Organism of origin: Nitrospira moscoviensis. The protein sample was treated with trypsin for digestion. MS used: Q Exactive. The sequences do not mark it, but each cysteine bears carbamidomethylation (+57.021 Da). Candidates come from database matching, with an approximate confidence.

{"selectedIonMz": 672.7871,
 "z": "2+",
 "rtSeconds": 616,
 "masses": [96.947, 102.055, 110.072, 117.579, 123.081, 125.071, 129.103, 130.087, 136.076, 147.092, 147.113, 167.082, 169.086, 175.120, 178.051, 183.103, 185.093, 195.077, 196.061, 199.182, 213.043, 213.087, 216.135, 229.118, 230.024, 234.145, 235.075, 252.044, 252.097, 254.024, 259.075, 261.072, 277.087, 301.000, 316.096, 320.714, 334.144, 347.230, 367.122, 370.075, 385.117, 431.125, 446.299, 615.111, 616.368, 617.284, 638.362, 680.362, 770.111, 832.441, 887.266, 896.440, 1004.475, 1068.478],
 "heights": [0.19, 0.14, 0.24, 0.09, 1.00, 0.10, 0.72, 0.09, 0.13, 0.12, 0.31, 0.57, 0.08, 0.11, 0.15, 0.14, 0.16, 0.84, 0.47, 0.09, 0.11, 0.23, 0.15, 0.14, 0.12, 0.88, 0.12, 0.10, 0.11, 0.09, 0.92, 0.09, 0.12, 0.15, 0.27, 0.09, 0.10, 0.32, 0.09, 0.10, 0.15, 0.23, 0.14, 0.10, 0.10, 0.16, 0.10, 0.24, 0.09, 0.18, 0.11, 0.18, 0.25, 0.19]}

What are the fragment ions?
147.113 y1+ +K | 234.145 y2+ +S | 347.230 y3+ +I | 446.299 y4+ +V | 680.362 y6+ +SM[Oxidation] | 896.440 y8+ +SE | 277.087 b2+ +EM[Oxidation] | 129.103 y1-H2O+ | 130.087 y1-NH3+ | 216.135 y2-H2O+ | 616.368 y6-CH4SO+ | 832.441 y8-CH4SO+ | 213.087 b2-CH4SO+ | 259.075 b2-H2O+ | 316.096 b3-H2O+ | 431.125 b4-H2O+ | 102.055 a1+ | 334.144 internal SM[Oxidation]V

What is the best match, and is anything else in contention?
  EM[Oxidation]GDSESM[Oxidation]VISK	99%

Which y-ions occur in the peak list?
y1, y2, y3, y4, y6 and y8.